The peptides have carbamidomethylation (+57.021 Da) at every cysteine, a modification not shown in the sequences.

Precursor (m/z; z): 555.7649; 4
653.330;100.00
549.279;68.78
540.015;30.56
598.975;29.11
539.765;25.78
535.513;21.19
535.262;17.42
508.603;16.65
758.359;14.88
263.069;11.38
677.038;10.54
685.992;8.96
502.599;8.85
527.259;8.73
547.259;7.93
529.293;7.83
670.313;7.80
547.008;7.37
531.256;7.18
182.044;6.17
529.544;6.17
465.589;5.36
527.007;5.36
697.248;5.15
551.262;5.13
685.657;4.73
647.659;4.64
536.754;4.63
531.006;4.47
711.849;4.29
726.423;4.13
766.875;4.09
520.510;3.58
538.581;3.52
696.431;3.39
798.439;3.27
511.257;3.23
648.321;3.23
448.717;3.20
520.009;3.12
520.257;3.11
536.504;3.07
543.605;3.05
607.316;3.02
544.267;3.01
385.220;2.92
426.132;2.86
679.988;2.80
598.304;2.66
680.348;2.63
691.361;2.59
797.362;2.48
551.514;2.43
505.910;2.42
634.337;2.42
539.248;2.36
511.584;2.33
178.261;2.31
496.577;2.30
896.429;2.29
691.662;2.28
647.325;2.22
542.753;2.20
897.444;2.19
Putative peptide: DM[Oxidation]YGVDEKKRYPDNQAKF - 90%
Mods: oxidation on M2 | Formula: C97H146N26O32S | Theoretical neutral mass: 2219.0317 Da | Explained intensity: 48% | From protein: Photosystem I reaction center subunit VI, chloroplastic (PSAH, P13352) | Residues: 52-69 | Order taken from the database: G4-D6, K8-D13, N14-K17
Peaks accounted for: [(607.316, "y5"), (465.589, "y11+++"), (508.603, "y12+++"), (598.975, "y15+++"), (653.330, "y16+++"), (527.007, "y17++++"), (263.069, "b2"), (426.132, "b3"), (697.248, "b6"), (538.581, "b13+++"), (685.657, "b17+++"), (539.765, "prec-CH4SO++++"), (551.262, "prec-H2O++++"), (527.259, "y17++++ iso1"), (540.015, "prec-CH4SO++++ iso1"), (551.514, "prec-H2O++++ iso1"), (685.992, "b17+++ iso1")]

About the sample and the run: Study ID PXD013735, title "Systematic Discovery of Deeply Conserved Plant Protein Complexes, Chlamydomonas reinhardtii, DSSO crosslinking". Derived from Chlamydomonas reinhardtii. The sample: run type: fraction series; strain: UTEX 90; material: whole-cell native extract; treatment: DSSO crosslinking (0.5 mM, 1 hour); extract: size exclusion chromatography fraction of native extract; fraction: SEC fraction 6. Protein digestion was performed with chymotrypsin. The spectra come from Orbitrap Fusion Lumos, and fragmentation was by CID.